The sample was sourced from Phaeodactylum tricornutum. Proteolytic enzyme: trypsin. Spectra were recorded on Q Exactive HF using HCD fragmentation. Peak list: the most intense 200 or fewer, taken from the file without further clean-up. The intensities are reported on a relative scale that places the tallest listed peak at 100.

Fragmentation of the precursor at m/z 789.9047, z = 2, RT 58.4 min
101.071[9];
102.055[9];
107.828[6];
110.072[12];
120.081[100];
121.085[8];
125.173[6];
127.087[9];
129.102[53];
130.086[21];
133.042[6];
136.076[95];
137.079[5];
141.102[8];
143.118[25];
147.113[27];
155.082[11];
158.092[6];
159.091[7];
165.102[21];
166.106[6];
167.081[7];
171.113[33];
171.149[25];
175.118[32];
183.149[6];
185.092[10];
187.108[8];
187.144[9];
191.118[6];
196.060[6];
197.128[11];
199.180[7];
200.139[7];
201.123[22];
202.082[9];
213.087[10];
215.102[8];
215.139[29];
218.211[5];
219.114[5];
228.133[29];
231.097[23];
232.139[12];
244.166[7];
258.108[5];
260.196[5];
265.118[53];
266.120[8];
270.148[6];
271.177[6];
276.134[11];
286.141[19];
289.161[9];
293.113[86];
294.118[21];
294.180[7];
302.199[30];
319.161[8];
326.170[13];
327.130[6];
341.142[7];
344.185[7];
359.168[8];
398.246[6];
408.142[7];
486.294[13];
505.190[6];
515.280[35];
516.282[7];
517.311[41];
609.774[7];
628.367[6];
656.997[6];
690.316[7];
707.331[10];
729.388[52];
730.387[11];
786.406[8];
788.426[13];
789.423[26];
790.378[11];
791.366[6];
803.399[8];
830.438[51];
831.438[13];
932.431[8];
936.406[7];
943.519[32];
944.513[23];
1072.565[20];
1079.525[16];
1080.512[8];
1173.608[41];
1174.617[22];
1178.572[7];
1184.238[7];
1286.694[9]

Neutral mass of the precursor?
1577.795 Da, the result of (m/z minus 1.00728) times 2.

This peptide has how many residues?
It contains 13 residues.

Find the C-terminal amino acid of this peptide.
Arginine, symbol R.

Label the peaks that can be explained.
136.08: immonium Y
293.11: b2
265.12: a2
729.39: y6
830.44: y7
1173.61: y10
517.31: y4
175.12: y1
943.52: y8
1174.62: y10 iso1
294.12: b2 iso1
1072.57: y9
831.44: y7 iso1
730.39: y6 iso1
101.07: immonium Q
1286.69: y11
102.06: immonium E
266.12: a2 iso1
271.18: y2-NH3
158.09: y1-NH3
137.08: immonium Y iso1

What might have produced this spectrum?
1) YEITEITPDTQIR (prob. 99%)